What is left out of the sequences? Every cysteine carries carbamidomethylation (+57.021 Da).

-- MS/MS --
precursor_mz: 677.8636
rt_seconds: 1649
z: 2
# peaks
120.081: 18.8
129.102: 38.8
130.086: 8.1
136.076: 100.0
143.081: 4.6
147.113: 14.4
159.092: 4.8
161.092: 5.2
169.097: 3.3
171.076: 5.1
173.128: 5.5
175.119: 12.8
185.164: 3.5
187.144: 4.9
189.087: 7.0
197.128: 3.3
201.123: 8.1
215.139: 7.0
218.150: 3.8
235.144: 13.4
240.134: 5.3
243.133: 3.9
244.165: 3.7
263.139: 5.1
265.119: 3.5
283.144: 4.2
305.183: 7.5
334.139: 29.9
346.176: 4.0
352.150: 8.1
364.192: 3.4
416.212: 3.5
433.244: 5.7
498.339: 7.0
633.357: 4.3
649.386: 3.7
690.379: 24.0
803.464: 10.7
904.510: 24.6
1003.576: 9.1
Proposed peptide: STYVTLGSLQSAK
Confidence: confident, 99%
Could also be: none close
Formula: C59H99N15O21
Precursor error: -1.0 ppm
Backbone bonds with an ion: 10 of 12
Neutral mass: 1353.713 Da
Ions assigned:
y1-H2O: 129.102
y1-NH3: 130.086
immonium Y: 136.076
y1: 147.113
a2: 161.092
b2-H2O: 171.076
int TL-CO: 187.144
b2: 189.087
int TL-H2O: 197.128
y2-NH3: 201.123
int TL: 215.139
y2: 218.150
int YV-CO: 235.144
int YV: 263.139
int TY: 265.119
y3: 305.183
b3-H2O: 334.139
b3: 352.150
y4-NH3: 416.212
y4: 433.244
y6: 633.357
y7: 690.379
y8: 803.464
y9: 904.510
y10: 1003.576

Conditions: Proteins were subjected to digestion with trypsin. MS instrument: Q Exactive HF | fragmentation: HCD.